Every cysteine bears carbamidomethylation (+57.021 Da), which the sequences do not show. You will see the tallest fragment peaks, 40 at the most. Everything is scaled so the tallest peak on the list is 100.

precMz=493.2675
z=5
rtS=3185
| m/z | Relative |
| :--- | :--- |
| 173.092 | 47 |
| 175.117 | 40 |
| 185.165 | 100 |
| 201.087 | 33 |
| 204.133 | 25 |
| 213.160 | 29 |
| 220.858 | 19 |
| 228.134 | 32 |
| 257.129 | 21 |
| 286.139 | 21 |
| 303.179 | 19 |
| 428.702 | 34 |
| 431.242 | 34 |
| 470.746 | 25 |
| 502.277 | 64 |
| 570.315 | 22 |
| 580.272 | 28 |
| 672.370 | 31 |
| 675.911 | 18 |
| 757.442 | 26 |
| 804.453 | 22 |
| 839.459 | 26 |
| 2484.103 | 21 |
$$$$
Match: IVTAAEAEAEKDRLHGVGIAQQR (0.90)
PTMs: none | Chemical formula: C104H176N34O35 | Monoisotopic mass: 2461.3037 Da | Precursor error: -1.1 ppm | Matched intensity: 57% | Cleavages seen: 7 of 22 | Precursor neutral mass: 2461.301 Da | Order taken from the database: I1-V2, T3-E8, A9-V17, G18-I19
Fragment annotation: 185.165 a2; 502.277 y4; 173.092 internal-TA; 175.117 y1; 431.242 y3; 201.087 internal-AE; 672.370 y6; 213.160 b2; 839.459 y15^2; 303.179 y2

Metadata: The sample comes from Streptococcus pneumoniae TIGR4. The sample: strain: TIGR4; material: purified 70S ribosome; genotype: wild type; extract: in-gel trypsin digest, three gel slices. Proteins were proteolysed with trypsin. Spectrometer: Q Exactive HF.